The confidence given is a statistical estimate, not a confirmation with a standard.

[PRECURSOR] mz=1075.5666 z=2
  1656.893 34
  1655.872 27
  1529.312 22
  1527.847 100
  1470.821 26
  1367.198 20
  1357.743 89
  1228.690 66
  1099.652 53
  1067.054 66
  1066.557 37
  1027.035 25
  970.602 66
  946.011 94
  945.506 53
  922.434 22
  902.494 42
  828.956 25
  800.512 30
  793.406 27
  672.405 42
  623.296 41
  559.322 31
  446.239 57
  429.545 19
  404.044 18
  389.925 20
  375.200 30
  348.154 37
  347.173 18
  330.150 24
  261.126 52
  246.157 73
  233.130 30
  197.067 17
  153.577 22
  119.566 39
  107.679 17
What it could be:
#1 PYSFQGLEEEGLKLLAEAR 0.99
Modified residues: none
Elemental formula: C97H152N24O31
Theoretical neutral mass: 2149.1055 Da
Share of listed intensity explained: 73%
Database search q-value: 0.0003
Neutral mass: 2149.119 Da
Residues the ladder does not order: F4-Q5, G11-L12, A18-R19
Matched peaks: 1527.847 y14; 946.011 y17++ iso1; 1357.743 y12; 246.157 y2; 1228.690 y11; 970.602 y9; 1067.054 parent-NH3++; 446.239 y4; 945.506 y17++; 1099.652 y10; 261.126 b2; 672.405 y6; 348.154 b3; 1066.557 parent-H2O++; 559.322 y5; 375.200 y3; 233.130 a2; 800.512 y7; 1470.821 y13; 1027.035 y18++; 330.150 b3-H2O; 922.434 b8

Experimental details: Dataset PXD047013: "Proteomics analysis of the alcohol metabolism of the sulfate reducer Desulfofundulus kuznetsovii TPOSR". The sample was prepared from Desulfofundulus sp. TPOSR. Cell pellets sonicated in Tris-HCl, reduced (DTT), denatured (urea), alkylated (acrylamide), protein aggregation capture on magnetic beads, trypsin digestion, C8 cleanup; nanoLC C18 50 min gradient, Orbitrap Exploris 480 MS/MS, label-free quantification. Conditions of this sample: strain: TPOSR (DSM 110707); genome: GCF_011393055.1; material: cells; treatment: lactate (20 mM) as electron donor; time: mid-exponential phase. Proteins were cut into peptides with trypsin. The spectra come from Orbitrap Exploris 480, and fragmentation was by HCD.